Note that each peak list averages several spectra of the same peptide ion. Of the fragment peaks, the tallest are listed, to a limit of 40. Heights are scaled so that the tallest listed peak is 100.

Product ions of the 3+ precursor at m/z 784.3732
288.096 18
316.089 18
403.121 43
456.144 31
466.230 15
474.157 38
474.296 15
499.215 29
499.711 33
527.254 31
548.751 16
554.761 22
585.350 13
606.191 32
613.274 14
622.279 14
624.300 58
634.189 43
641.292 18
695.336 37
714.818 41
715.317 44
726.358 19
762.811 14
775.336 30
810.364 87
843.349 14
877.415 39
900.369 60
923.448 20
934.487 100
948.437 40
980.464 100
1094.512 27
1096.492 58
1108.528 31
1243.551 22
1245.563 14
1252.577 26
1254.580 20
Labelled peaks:
* 466.230 = y4
* 624.300 = y6 +SA
* 695.336 = y7 +A
* 810.364 = y8 +D
* 923.448 = y9 +L
* 980.464 = y10 +G
* 1108.528 = y11 +Q
* 554.761 = y11++
* 726.358 = y14++ +PVF
* 527.254 = b4
* 641.292 = b5 +N
* 843.349 = b7 +SN(+0.98)
* 900.369 = b8 +G
* 499.215 = b9++ +P
* 1096.492 = b10 +V
* 548.751 = b10++
* 1243.551 = b11 +F
* 622.279 = b11++
* 714.818 = b13++ +QG
* 613.274 = b11-H2O++
* 499.711 = b9++ iso1
* 715.317 = b13++ iso1
First choice: HFIENSN(+0.98)GPVFQGLDASAGSFR
How sure: 98%
Bonds covered: 13 of 21
Residues whose order the peaks leave open: H1-E4, S6-N7, S17-A18, G19-R22

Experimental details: Organism of origin: Zea mays. Fragmented by CID.